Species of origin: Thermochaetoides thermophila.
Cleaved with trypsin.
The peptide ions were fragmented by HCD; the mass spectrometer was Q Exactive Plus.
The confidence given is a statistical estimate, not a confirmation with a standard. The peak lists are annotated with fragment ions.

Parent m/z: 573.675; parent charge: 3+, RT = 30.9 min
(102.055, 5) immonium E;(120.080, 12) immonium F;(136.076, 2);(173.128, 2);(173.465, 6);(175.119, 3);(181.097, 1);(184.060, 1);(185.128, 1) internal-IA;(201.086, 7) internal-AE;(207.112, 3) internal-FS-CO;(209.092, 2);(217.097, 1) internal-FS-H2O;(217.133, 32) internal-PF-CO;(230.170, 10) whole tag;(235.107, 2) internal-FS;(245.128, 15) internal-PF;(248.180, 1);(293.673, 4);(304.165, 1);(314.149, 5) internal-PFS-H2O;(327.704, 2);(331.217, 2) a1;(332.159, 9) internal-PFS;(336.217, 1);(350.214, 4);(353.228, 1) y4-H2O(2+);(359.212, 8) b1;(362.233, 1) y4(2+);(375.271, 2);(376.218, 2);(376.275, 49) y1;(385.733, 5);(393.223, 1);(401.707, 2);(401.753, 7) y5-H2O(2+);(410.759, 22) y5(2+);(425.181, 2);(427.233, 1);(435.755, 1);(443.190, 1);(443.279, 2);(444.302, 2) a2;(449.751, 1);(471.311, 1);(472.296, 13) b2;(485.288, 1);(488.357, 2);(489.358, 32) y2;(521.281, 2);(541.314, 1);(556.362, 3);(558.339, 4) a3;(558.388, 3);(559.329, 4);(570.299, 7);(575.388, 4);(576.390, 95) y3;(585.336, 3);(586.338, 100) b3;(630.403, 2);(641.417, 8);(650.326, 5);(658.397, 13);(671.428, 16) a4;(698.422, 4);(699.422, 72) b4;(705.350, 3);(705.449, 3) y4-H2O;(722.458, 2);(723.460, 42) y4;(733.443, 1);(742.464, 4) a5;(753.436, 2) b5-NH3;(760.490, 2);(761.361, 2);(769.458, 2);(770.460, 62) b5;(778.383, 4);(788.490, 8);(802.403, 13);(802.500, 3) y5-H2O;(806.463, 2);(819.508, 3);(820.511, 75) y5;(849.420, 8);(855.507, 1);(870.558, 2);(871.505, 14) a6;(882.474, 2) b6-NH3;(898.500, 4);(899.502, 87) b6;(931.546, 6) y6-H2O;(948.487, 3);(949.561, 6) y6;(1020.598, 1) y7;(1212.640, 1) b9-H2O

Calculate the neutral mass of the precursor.
The calculation (m/z − 1.00728) × 3 returns 1718.003 Da.

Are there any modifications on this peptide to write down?
Yes, modified as follows: a TMT 6/10/11-plex tag on the N-terminus and a TMT 6/10/11-plex tag on K11.

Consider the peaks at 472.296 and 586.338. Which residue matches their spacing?
The match is asparagine (N): gap 114.042, residue mass 114.043.

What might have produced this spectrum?
#1 [+229.1629]-ELNIAEPFSLK[+229.1629] (0.99)
Probably mixed in: [+229.1629]-LESVIVAQEQAFR, 3+, precursor 573.66. Ions: y1 (175.119), y3 (393.223), y4 (521.281), b3 (559.329), y5 (650.326), b4 (658.397), y6 (778.383), y7 (849.420), y8 (948.487)